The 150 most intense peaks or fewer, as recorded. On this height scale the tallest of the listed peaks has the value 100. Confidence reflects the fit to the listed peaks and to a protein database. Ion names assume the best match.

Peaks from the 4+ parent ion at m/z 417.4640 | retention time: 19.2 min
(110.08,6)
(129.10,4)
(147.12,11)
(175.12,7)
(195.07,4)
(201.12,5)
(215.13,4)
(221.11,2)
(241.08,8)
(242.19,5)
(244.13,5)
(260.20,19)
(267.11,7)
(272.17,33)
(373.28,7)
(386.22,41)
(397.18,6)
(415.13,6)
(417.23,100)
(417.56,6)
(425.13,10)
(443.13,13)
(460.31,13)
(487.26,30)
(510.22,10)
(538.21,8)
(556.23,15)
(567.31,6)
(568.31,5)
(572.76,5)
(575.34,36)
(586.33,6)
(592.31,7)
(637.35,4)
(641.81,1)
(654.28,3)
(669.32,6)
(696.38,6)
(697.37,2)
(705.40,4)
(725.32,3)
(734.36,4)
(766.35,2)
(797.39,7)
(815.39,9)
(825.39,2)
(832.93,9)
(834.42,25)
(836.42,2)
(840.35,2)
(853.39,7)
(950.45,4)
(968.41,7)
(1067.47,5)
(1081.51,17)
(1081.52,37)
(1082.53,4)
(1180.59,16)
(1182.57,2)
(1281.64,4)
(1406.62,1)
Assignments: 175.12 (y1) | 272.17 (y2) | 386.22 (y3) | 487.26 (y4) | 244.13 (y4 2+) | 586.33 (y5) | 242.19 (b2) | 1081.52 (b9) | 1180.59 (b10) | 1281.64 (b11)
Rank 1: IKEHEESLDVTNPR - 99%
Mods: none; Formula: C70H115N21O26; Monoisotopic mass: 1665.8322 Da; Cleavages seen: 6 of 13; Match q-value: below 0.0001; Measured neutral mass: 1665.827 Da

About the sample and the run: The enzyme used for digestion was trypsin.